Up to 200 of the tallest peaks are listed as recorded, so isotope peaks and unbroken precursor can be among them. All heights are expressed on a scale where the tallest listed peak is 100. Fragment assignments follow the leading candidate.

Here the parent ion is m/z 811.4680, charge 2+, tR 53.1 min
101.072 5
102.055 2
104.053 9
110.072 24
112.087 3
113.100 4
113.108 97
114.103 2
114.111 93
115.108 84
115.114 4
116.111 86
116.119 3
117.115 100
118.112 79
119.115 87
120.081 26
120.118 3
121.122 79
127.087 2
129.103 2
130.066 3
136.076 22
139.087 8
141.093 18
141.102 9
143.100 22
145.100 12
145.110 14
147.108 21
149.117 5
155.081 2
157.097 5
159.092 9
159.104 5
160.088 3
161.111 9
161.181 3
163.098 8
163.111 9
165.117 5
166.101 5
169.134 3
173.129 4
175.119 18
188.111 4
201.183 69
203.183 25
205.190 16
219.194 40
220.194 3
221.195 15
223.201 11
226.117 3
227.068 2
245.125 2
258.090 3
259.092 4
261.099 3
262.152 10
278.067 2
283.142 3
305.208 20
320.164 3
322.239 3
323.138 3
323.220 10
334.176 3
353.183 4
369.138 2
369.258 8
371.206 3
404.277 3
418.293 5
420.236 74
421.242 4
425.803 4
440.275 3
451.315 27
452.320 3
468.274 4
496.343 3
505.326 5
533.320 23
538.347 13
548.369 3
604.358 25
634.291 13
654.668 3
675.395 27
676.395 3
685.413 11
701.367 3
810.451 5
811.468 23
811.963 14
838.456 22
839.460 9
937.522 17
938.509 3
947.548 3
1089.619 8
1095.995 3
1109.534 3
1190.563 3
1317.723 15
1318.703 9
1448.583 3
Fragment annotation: y1 at 451.315, y2 at 538.347, y3 at 685.413, y5 at 947.548, y7 at 1089.619, b1 at 420.236, b2 at 533.320, b3 at 604.358, b4 at 675.395, b5 at 838.456, b6 at 937.522, a2 at 505.326, precursor^2 at 811.468, int AYV at 334.176, immonium Y at 136.076, reporter at 113.108, reporter at 114.103, reporter at 114.111, reporter at 115.108, reporter at 115.114, reporter at 116.111, reporter at 116.119, reporter at 117.115, reporter at 118.112, reporter at 119.115, reporter at 120.118, reporter at 121.122, b1 iso1 at 421.242, y1 iso1 at 452.320, b4 iso1 at 676.395, precursor^2 iso1 at 811.963, b5 iso1 at 839.460
Sequence: [iTRAQ8plex]-DIAAYVFSK[iTRAQ8plex]
Match confidence: probable
Precursor mass error: -7.5 ppm | Share of listed intensity explained: 62% | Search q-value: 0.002 | From protein: Uncharacterized protein (PCOR1329_LOCUS30025, A0ABN9SJ47) | Location: 163-171

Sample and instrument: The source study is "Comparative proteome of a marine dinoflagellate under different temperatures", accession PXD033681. The specimen is from Prorocentrum donghaiense. Experimental condition: material: cells; medium: K medium in filtered seawater (30 psu); itraq mix: 19, 22, 25 and 28 °C, two biological replicates each. The protease used was trypsin. Tandem mass spectra were obtained on Q Exactive by means of HCD fragmentation.